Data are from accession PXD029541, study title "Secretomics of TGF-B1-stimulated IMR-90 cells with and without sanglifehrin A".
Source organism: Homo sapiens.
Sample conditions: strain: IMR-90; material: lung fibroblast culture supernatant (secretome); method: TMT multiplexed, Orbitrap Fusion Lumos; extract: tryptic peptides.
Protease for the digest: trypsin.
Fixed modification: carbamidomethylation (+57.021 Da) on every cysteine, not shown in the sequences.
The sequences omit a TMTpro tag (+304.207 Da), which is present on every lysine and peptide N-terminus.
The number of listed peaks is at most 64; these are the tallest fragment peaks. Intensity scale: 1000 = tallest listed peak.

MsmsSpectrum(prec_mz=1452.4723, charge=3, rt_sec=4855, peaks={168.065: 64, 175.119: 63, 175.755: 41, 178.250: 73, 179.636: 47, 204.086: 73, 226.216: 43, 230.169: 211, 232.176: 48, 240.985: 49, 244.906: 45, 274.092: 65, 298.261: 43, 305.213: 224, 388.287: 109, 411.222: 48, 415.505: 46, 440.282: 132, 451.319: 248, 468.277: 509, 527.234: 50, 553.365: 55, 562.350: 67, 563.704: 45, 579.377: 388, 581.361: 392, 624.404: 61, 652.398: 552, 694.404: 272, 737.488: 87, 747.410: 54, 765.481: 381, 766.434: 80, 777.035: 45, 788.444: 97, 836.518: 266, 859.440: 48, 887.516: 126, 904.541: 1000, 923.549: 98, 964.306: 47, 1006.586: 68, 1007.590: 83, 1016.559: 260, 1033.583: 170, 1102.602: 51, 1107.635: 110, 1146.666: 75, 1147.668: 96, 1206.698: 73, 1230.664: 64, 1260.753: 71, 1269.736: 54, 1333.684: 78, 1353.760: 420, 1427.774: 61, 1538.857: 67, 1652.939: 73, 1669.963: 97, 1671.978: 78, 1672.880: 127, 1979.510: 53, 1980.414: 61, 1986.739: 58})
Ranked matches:
1. YIAIASTTVETTDPEKEVEPALELLEPIDQK	high, 99%
PTMs: only the fixed ones | Elemental formula: C177[13C]21H323N37[15N]6O64 | Calculated monoisotopic mass: 4354.3869 Da | Explained intensity: 75% | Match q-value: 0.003 | From protein: Rab GDP dissociation inhibitor alpha (GDI1, P31150) | Protein positions: 349-379 | Protein's organism: Homo sapiens | Measured neutral mass: 4354.395 Da | Order not shown by the fragments: T7-E10, T11-E19, P20-A21, L22-L24, P27-I28
Interpreted peaks: 305.21 is cleaved tag, 411.22 is internal-EPAL, 440.28 is a1, 451.32 is y1, 468.28 is b1, 553.37 is a2, 562.35 is y2-NH3, 579.38 is y2, 581.36 is b2, 624.40 is a3, 652.40 is b3, 694.40 is y3, 737.49 is a4, 765.48 is b4, 788.44 is internal-PEKE, 836.52 is b5, 887.52 is y5-NH3, 904.54 is y5, 923.55 is b6, 1006.59 is b7-H2O, 1007.59 is b7-H2O 13C, 1016.56 is y6-NH3, 1033.58 is y6, 1107.64 is b8-H2O, 1146.67 is y7, 1147.67 is y7 13C, 1206.70 is b9-H2O, 1353.76 is b10, 1427.77 is b21++, 1652.94 is y12-NH3, 1669.96 is y12